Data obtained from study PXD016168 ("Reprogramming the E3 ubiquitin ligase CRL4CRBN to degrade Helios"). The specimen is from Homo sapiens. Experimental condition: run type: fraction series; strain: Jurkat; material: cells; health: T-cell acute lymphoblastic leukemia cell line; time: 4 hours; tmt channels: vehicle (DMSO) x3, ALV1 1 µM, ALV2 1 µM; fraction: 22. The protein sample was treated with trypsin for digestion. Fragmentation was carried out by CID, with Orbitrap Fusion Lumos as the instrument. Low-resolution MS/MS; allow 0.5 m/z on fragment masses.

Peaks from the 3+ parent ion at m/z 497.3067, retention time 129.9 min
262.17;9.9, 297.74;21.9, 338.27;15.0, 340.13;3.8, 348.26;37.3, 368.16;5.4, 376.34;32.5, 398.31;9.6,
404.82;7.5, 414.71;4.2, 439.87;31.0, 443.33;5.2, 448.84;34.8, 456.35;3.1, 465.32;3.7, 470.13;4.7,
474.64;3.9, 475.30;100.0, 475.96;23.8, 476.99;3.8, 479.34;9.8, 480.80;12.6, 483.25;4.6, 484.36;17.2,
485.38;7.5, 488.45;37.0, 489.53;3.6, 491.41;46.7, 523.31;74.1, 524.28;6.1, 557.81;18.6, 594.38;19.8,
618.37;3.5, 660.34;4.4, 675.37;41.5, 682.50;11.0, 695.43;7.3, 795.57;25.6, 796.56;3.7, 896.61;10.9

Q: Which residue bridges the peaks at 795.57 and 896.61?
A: The observed gap, 101.04, agrees with the residue mass of threonine (T), 101.05.

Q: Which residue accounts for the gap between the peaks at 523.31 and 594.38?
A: The spacing of 71.07 matches alanine (A), whose residue mass is 71.04.

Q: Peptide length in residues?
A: The peptide has 9 residues.

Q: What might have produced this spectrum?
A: [+229.1629]-IIPEITAM[+15.9949]K[+229.1629]
Conf.: 99%

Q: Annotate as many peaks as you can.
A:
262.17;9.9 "y2++", 297.74;21.9 "y3++", 338.27;15.0 "?", 340.13;3.8 "?", 348.26;37.3 "y4++", 368.16;5.4 "?", 376.34;32.5 "y1", 398.31;9.6 "b5++",
404.82;7.5 "y5++", 414.71;4.2 "?", 439.87;31.0 "b6-H2O++", 443.33;5.2 "?", 448.84;34.8 "b6++", 456.35;3.1 "b2", 465.32;3.7 "?", 470.13;4.7 "?",
474.64;3.9 "?", 475.30;100.0 "b7-H2O++", 475.96;23.8 "?", 476.99;3.8 "?", 479.34;9.8 "?", 480.80;12.6 "?", 483.25;4.6 "?", 484.36;17.2 "b7++",
485.38;7.5 "?", 488.45;37.0 "?", 489.53;3.6 "?", 491.41;46.7 "prec-H2O+++", 523.31;74.1 "y2", 524.28;6.1 "y2 iso1", 557.81;18.6 "b8++", 594.38;19.8 "y3",
618.37;3.5 "?", 660.34;4.4 "?", 675.37;41.5 "?", 682.50;11.0 "b4", 695.43;7.3 "y4", 795.57;25.6 "b5", 796.56;3.7 "b5 iso1", 896.61;10.9 "b6"